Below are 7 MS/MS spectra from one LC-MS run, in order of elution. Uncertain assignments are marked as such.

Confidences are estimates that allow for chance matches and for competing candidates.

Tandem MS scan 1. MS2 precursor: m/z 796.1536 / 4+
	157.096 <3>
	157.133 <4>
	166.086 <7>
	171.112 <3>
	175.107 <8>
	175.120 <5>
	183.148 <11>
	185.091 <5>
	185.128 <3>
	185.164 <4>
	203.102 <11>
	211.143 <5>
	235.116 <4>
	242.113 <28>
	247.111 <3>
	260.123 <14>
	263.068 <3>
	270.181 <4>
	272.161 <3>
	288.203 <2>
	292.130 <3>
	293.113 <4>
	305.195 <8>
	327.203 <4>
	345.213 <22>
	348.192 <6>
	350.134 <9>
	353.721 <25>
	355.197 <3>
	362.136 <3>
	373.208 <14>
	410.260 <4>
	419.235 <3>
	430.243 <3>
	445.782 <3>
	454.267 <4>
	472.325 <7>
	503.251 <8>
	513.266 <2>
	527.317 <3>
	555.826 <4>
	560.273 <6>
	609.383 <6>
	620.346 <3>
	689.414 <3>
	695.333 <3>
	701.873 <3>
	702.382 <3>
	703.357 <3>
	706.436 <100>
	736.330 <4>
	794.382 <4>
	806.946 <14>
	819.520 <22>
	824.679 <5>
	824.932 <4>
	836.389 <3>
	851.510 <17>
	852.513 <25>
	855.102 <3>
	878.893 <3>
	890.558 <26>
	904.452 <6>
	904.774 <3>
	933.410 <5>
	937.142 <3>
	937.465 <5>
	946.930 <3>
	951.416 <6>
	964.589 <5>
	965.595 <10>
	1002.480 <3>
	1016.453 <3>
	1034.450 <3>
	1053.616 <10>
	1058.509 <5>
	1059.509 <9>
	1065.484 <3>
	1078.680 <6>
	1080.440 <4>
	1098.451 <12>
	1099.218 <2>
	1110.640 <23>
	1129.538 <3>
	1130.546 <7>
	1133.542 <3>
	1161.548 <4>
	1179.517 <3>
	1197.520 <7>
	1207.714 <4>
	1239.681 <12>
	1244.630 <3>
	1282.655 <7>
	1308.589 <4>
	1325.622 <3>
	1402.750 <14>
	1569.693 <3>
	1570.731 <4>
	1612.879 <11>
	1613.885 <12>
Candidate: TTGIVM(+15.99)D(-18.01)SGDGVTHTVPIYEGYALPHAILR
How sure: 0.30
Next best: TTGIVM(+15.99)DSGD(-18.01)GVTHTVPIYEGYALPHAILR - 0.30; TTGIVM(+15.99)DSGDGVT(-18.01)HTVPIYEGYALPHAILR - 0.10; TTGIVM(+15.99)DSGDGVTHT(-18.01)VPIYEGYALPHAILR - 0.10
Peaks accounted for (top candidate): {"157.096": "int. GV", "157.133": "int. AL-CO", "171.112": "int. GI", "175.107": "a2", "175.120": "y1", "183.148": "int. PI-CO", "185.091": "b2-H2O", "185.128": "int. AL", "203.102": "b2", "211.143": "int. PI", "242.113": "b3-H2O", "247.111": "int. VM(+15.99)", "260.123": "b3", "270.181": "int. GIV", "272.161": "int. TGI", "288.203": "y2", "292.130": "int. GYA", "293.113": "int. YE", "305.195": "y5++", "345.213": "y6-NH3++", "348.192": "int. YAL", "350.134": "int. YEG", "353.721": "y6++", "355.197": "b4-H2O", "373.208": "b4", "410.260": "y7++", "445.782": "y8++", "454.267": "b5-H2O", "472.325": "y4", "503.251": "int. PIYE", "527.317": "y9++", "555.826": "y10++", "560.273": "int. PIYEG", "609.383": "y5", "620.346": "y11++", "689.414": "y6-NH3", "701.873": "y12++", "706.436": "y6", "806.946": "y14++", "819.520": "y7", "855.102": "y24+++", "890.558": "y8", "937.142": "y26+++", "1053.616": "y9", "1110.640": "y10", "1239.681": "y11", "1402.750": "y12", "1612.879": "y14", "1613.885": "y14 13C"}

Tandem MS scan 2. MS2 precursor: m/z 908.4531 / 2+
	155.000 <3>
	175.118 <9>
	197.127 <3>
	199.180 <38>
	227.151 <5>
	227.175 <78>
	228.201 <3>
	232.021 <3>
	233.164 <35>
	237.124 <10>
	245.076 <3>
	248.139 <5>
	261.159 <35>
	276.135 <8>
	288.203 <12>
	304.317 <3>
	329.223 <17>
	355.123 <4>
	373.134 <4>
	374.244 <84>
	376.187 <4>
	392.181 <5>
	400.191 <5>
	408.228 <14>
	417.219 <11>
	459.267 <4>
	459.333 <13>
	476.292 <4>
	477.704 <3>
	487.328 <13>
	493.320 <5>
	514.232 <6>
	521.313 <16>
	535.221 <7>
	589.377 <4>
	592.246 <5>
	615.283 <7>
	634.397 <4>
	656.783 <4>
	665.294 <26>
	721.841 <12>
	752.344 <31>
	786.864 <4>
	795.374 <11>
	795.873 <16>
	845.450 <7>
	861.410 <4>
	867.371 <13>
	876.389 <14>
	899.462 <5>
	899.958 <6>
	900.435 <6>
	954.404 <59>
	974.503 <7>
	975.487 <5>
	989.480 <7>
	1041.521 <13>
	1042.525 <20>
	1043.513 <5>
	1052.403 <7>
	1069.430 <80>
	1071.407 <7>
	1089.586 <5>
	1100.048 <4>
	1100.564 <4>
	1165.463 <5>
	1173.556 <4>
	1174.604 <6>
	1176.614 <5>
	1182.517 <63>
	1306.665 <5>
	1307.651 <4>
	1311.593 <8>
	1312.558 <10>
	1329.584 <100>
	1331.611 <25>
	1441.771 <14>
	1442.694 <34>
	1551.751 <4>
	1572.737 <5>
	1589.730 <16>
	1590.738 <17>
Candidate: ILFIFIDSDHTD(-18.01)NQR
How sure: 0.85
Monoisotopic mass: 1814.8951 Da
Protein match: Protein disulfide-isomerase (P4HB, P07237)
Peaks accounted for: {"175.118": "y1", "199.180": "a2", "227.175": "b2", "233.164": "int. LF-CO", "261.159": "int. LF", "374.244": "b3", "376.187": "int. FID", "400.191": "y3-NH3", "408.228": "int. FIF", "417.219": "y3", "459.333": "a4", "477.704": "y8++", "487.328": "b4", "514.232": "y4", "521.313": "int. LFIF", "535.221": "y9++", "615.283": "y5", "634.397": "b5", "656.783": "y11-NH3++", "665.294": "y11++", "721.841": "y12++", "752.344": "y6", "786.864": "y13-NH3++", "795.374": "y13++", "795.873": "y13++ 13C", "867.371": "y7", "899.462": "prec-H2O++", "899.958": "prec-H2O++ 13C", "954.404": "y8", "1052.403": "y9-NH3", "1069.430": "y9", "1182.517": "y10", "1312.558": "y11-NH3", "1329.584": "y11", "1589.730": "y13", "1590.738": "y13 13C"}

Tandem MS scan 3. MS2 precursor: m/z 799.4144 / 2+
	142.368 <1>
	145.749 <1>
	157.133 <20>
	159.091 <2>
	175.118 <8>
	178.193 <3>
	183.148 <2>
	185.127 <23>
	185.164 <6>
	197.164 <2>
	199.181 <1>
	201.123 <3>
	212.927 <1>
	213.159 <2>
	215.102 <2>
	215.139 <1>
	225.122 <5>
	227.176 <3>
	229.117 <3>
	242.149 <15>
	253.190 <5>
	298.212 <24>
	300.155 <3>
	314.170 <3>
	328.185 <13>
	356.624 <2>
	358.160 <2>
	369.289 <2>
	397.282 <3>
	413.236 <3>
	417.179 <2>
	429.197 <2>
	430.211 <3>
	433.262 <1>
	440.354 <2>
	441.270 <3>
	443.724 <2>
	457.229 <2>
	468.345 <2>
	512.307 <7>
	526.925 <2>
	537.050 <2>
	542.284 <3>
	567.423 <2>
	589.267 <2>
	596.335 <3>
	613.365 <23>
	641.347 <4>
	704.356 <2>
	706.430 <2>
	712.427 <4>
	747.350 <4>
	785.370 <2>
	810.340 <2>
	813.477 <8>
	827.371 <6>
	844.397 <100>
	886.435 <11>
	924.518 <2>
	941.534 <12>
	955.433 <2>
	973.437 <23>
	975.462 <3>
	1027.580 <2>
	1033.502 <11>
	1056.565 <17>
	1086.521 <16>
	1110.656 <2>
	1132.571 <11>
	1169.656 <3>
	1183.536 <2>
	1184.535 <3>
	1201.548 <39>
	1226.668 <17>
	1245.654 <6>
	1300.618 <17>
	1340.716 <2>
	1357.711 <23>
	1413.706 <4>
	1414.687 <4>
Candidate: AILVDLEPGTMD(-18.01)SVR
How sure: 0.65
Next best: AILVDLEPGTMDS(-18.01)VR - 0.15
Peaks accounted for (top candidate): {"157.133": "a2", "175.118": "y1", "185.127": "b2", "185.164": "int. LV-CO", "199.181": "int. IL-CO", "201.123": "int. DL-CO", "213.159": "int. LV", "215.102": "int. VD", "227.176": "int. IL", "229.117": "int. DL", "298.212": "b3", "328.185": "int. LVD", "358.160": "int. DLE", "397.282": "b4", "441.270": "int. ILVD", "457.229": "int. VDLE", "512.307": "b5", "747.350": "y7", "827.371": "y8-NH3", "844.397": "y8", "955.433": "y9-H2O", "973.437": "y9", "1086.521": "y10", "1183.536": "y11-H2O", "1184.535": "y11-H2O 13C", "1201.548": "y11", "1300.618": "y12", "1413.706": "y13"}

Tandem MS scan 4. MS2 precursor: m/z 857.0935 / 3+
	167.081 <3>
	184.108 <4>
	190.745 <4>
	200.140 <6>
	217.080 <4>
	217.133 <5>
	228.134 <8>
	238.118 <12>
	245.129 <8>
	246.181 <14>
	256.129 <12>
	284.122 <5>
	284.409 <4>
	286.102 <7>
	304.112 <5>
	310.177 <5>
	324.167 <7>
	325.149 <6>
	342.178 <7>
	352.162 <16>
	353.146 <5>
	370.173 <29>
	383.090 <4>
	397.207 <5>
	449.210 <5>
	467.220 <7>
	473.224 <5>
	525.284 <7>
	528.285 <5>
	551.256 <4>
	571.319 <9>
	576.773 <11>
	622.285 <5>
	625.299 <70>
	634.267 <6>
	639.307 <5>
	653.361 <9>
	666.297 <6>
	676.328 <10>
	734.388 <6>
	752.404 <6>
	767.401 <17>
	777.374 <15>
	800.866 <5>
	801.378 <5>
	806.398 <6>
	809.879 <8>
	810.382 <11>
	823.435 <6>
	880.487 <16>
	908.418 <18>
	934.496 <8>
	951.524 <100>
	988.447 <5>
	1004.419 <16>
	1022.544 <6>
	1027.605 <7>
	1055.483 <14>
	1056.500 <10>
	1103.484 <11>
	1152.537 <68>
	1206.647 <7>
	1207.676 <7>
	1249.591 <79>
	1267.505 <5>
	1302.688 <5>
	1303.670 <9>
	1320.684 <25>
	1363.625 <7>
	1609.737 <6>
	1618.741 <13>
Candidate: KPADLQNLAPGTNPPFMTFD(-18.01)GEVK
How sure: 0.65
Next best: KPADLQNLAPGTNPPFMTFDGE(-18.01)VK - 0.15
Peaks accounted for (top candidate): {"200.140": "int. NL-CO", "217.133": "int. PF-CO", "228.134": "int. NL", "245.129": "int. PF", "246.181": "y2", "256.129": "y5-H2O++", "284.122": "int. PAD", "342.178": "int. PPF", "370.173": "int. PGTN", "397.207": "int. PADL", "467.220": "int. PGTNP", "473.224": "int. PPFM", "576.773": "y10++", "625.299": "y11++", "639.307": "int. PADLQN", "653.361": "b6", "676.328": "y6", "767.401": "b7", "777.374": "y7", "809.879": "y15++", "810.382": "y15++ 13C", "880.487": "b8", "908.418": "y8", "934.496": "b9-NH3", "951.524": "b9", "1055.483": "y9", "1152.537": "y10", "1206.647": "b12", "1249.591": "y11", "1302.688": "b13-H2O", "1303.670": "b13-NH3", "1320.684": "b13", "1363.625": "y12", "1618.741": "y15"}

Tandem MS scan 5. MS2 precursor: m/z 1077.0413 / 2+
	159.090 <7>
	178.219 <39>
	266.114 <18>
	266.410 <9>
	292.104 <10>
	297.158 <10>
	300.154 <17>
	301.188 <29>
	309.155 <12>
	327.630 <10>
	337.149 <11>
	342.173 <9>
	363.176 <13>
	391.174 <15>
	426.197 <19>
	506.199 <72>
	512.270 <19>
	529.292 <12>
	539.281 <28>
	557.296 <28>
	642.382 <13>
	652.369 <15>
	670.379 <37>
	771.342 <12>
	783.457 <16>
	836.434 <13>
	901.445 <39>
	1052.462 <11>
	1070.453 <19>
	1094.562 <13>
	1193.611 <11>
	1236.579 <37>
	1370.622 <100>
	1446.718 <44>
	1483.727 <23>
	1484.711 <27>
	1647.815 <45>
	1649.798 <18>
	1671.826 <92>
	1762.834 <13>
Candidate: SGLGELILPENEPGSS(+27.99)IMPGK
How sure: 0.20
Next best: SGLGELILPENEPGS(+27.99)SIMPGK - 0.20
Peaks accounted for (top candidate): {"297.158": "b4-H2O", "300.154": "int. LGE", "301.188": "y3", "426.197": "b5-H2O", "539.281": "b6-H2O", "557.296": "b6", "642.382": "a7", "652.369": "b7-H2O", "670.379": "b7", "783.457": "b8", "901.445": "y9", "1370.622": "y13", "1483.727": "y14"}

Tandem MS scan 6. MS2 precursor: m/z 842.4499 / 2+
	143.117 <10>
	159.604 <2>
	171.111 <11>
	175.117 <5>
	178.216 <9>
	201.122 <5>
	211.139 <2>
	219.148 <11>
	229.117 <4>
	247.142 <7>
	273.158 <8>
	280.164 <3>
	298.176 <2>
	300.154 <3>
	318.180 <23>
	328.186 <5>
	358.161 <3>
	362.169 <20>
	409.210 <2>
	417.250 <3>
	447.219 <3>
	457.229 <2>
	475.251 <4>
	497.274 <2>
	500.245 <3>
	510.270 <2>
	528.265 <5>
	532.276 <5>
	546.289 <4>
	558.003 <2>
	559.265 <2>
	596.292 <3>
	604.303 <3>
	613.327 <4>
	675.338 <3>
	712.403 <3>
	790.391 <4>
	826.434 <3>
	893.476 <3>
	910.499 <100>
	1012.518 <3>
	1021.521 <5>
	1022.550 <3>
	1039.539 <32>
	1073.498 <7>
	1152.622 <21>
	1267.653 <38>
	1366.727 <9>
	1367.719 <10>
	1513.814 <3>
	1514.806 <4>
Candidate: AVFVDLEPTVID(-18.01)EVR
How sure: 0.80
Next best: AVFVDLEPTVIDE(-18.01)VR - 0.05
Peaks accounted for (top candidate): {"143.117": "a2", "171.111": "b2", "175.117": "y1", "201.122": "int. TV", "219.148": "int. VF-CO", "229.117": "int. DL", "247.142": "int. VF", "280.164": "int. PTV-H2O", "298.176": "int. PTV", "318.180": "b3", "328.186": "int. VDL", "358.161": "int. DLE", "362.169": "int. FVD", "417.250": "b4", "457.229": "int. VDLE", "475.251": "int. FVDL", "500.245": "y4", "532.276": "b5", "596.292": "y5-NH3", "613.327": "y5", "675.338": "y12-NH3++", "712.403": "y6", "893.476": "y8-NH3", "910.499": "y8", "1021.521": "y9-H2O", "1039.539": "y9", "1152.622": "y10", "1267.653": "y11", "1366.727": "y12", "1367.719": "y12 13C"}

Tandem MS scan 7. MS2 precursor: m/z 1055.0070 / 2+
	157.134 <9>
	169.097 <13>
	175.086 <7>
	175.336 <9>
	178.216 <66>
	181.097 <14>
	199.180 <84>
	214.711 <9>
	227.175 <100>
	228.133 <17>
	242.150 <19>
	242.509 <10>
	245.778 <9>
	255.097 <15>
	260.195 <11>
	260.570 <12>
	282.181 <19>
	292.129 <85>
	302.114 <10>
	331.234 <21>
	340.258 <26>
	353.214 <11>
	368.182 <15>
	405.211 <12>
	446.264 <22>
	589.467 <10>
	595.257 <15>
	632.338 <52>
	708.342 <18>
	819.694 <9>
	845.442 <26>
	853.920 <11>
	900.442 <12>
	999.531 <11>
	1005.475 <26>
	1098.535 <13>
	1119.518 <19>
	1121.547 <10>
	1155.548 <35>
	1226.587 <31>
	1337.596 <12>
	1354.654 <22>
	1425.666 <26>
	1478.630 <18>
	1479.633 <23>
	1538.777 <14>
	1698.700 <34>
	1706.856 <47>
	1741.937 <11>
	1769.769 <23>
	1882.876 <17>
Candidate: LLLAGYD(-18.01)DFNC(+57.02)NVWDALK
How sure: 0.45
Next best: LLLAGYDD(-18.01)FNC(+57.02)NVWDALK - 0.40
Protein match: Guanine nucleotide-binding protein G(I)/G(S)/G(T) subunit beta-1 (GNB1, P62873)
Peaks accounted for (top candidate): {"199.180": "a2", "227.175": "b2", "242.150": "int. LAG", "260.195": "y2", "292.129": "int. AGY", "302.114": "int. WD", "331.234": "y3", "340.258": "b3", "405.211": "int. LAGY", "446.264": "y4", "632.338": "y5", "845.442": "y7", "1005.475": "y8", "1119.518": "y9", "1478.630": "y12", "1479.633": "y12 13C", "1698.700": "y14", "1769.769": "y15"}

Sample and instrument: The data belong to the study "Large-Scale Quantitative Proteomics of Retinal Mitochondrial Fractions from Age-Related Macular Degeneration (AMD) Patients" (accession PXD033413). The sample analysed here came from Homo sapiens. Conditions of this sample: material: retinal pigment epithelium, organelle-enriched fraction; clinical group: early AMD (Minnesota Grading System stage 2). The protein sample was treated with trypsin for digestion. Mass spectrometer used: Orbitrap Fusion Lumos.